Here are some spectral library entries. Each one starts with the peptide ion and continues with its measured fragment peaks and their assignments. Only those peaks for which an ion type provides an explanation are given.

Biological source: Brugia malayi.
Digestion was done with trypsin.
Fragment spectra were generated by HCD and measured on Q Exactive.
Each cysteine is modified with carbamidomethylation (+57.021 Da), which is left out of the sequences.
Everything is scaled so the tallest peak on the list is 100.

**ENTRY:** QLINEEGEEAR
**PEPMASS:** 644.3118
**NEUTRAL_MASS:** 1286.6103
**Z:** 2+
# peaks
mz:101.071 I:18 ann:a1
mz:102.055 I:26 ann:E immonium
mz:158.092 I:22 ann:y1-NH3
mz:175.118 I:58 ann:y1
mz:187.070 I:22 ann:int. EG
mz:214.154 I:78 ann:a2
mz:224.138 I:44 ann:b2-H2O
mz:242.149 I:33 ann:b2
mz:244.091 I:18 ann:int. NE
mz:246.155 I:44 ann:y2
mz:355.231 I:17 ann:b3
mz:375.196 I:15 ann:y3
mz:561.260 I:49 ann:y5
mz:581.289 I:14 ann:b5-NH3
mz:635.304 I:100 ann:prec-H2O++
mz:690.301 I:39 ann:y6
mz:819.343 I:26 ann:y7
mz:916.366 I:15 ann:y8-NH3
mz:933.386 I:62 ann:y8
mz:1046.471 I:55 ann:y9
$$$$
Match confidence: 99%